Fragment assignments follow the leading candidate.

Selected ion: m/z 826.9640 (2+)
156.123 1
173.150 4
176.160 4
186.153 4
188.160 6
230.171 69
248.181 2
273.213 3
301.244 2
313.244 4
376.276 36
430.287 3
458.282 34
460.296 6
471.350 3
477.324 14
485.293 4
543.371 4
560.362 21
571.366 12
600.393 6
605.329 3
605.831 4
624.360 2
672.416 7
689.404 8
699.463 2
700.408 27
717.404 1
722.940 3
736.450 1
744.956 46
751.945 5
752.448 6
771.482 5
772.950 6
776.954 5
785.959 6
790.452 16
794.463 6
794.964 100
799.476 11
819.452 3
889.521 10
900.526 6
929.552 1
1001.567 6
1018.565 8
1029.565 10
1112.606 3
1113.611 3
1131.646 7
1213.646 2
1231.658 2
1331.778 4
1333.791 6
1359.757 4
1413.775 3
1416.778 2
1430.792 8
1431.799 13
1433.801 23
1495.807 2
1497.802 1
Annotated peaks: 376.276 y1; 477.324 y2; 624.360 y3; 458.282 b1; 571.366 b2; 700.408 b3; 799.476 b4; 900.526 b5; 1029.565 b6; 460.296 y2-NH3; 560.362 y3-CH4SO; 689.404 y4-CH4SO; 790.452 y5-CH4SO; 889.521 y6-CH4SO; 1018.565 y7-CH4SO; 1131.646 y8-CH4SO; 1112.606 b7-CH4SO; 1213.646 b8-CH4SO; 430.287 a1; 543.371 a2; 672.416 a3; 771.482 a4; 1001.567 a6; 794.964 p-CH4SO²⁺; 230.171 cleaved tag; 1113.611 b7-CH4SO 13C
Top candidate: [TMT6plex]-K[Succinyl]LEVTEM[Oxidation]TK[TMT6plex] [90%]
Intensity explained: 67%; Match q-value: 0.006; Taxon: Mus musculus

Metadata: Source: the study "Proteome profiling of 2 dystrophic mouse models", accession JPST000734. The sample was sourced from Mus musculus. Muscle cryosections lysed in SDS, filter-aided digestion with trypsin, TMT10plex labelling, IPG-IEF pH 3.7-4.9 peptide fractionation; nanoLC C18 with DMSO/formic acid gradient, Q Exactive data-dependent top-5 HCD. Sample conditions: strain: C57BL/6 background; material: tibialis anterior muscle; health: mixed: healthy and Duchenne muscular dystrophy models; time: 16 weeks of age; multiplexed genotypes: wild type, mdx, mdx52 (3 mice each); fraction: IEF fraction 34. Protease used: trypsin. The peptide ions were fragmented by HCD; the mass spectrometer was Q Exactive.